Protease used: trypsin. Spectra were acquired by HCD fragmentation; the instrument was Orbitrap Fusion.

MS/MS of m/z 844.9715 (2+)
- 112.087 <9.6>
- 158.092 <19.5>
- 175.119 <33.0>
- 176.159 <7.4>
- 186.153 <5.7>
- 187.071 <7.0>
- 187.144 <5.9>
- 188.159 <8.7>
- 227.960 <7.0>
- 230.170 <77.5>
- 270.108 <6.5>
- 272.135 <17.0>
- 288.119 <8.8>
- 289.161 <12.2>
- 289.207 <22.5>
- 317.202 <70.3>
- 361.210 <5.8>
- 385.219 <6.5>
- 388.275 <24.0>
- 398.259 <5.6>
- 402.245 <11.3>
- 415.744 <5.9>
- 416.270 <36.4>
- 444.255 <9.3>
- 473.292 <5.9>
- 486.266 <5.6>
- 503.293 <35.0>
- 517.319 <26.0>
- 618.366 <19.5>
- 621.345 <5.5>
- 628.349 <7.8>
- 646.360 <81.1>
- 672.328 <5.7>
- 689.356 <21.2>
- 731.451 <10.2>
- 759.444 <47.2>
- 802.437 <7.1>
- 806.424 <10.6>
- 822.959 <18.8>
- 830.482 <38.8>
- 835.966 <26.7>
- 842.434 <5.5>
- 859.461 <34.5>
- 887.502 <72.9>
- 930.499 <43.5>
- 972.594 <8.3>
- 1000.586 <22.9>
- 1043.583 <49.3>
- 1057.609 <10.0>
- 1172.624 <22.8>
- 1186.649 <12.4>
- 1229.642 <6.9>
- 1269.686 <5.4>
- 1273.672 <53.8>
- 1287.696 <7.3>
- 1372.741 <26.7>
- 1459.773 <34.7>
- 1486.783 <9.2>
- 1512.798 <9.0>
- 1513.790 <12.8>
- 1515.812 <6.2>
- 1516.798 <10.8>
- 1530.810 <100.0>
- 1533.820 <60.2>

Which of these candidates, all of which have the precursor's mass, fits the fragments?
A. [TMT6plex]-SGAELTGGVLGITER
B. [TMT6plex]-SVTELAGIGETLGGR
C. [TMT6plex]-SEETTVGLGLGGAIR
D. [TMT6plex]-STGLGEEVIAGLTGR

B
Matched b and y ions stand at 3 for A, 23 for B, 5 for C and 5 for D.

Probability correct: 0.99
Explained peaks: immonium R-NH3 112.087 | y1-NH3 158.092 | y1 175.119 | int(GE) 187.071 | cleaved tag 230.170 | int(GET-H2O) 270.108 | y3-NH3 272.135 | int(GET) 288.119 | y3 289.161 | a1 289.207 | b1 317.202 | y4-NH3 385.219 | a2 388.275 | b2-H2O 398.259 | y4 402.245 | b2 416.270 | y5-NH3 486.266 | y5 503.293 | b3 517.319 | a4 618.366 | b4-H2O 628.349 | b4 646.360 | y7-NH3 672.328 | y7 689.356 | a5 731.451 | b5 759.444 | y8 802.437 | b6 830.482 | prec-H2O(2+) 835.966 | y9-NH3 842.434 | y9 859.461 | b7 887.502 | y10 930.499 | a8 972.594 | b8 1000.586 | y11 1043.583 | b9 1057.609 | y12 1172.624 | b10 1186.649 | b11-H2O 1269.686 | y13 1273.672 | b11 1287.696 | y14 1372.741